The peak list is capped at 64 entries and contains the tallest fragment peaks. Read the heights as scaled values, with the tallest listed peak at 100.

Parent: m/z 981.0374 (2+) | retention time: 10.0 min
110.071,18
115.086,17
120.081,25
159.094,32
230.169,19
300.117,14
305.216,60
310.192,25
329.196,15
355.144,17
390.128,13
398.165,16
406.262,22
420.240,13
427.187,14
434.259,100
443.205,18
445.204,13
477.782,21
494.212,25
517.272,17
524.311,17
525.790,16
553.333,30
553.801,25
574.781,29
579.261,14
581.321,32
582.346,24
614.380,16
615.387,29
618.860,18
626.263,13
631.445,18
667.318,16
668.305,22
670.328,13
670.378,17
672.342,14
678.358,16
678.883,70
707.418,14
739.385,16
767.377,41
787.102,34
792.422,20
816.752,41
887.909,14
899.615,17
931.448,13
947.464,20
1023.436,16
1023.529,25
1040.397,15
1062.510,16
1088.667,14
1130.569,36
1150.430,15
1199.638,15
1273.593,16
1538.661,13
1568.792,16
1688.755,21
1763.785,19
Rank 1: (tmtpro)-EFPPC(cam)AIEVYK(tmtpro)
ID confidence: fairly high, 90%
Runners-up: none in contention
Mods: a TMTpro tag on the N-terminus, carbamidomethylation on C5 and a TMTpro tag on K11
Formula: C79[13C]14H143N15[15N]4O24S
Calculated mass: 1960.0625 Da
Explained intensity: 20%
Organism: Homo sapiens
Neutral mass: 1960.060 Da
Ion assignments:
614.380 → y(2)
434.259 → b(1)
581.321 → b(2)
406.262 → a(1)
553.333 → a(2)
120.081 → imm F
305.216 → cleaved tag

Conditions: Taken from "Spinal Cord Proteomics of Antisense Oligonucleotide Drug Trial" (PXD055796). organism=Homo sapiens. Sample details: run type: fraction series; material: spinal cord tissue; extract: high-pH reversed-phase peptide fraction; fraction: 87. The protease here was trypsin. MS/MS on Orbitrap Astral, fragmentation by HCD.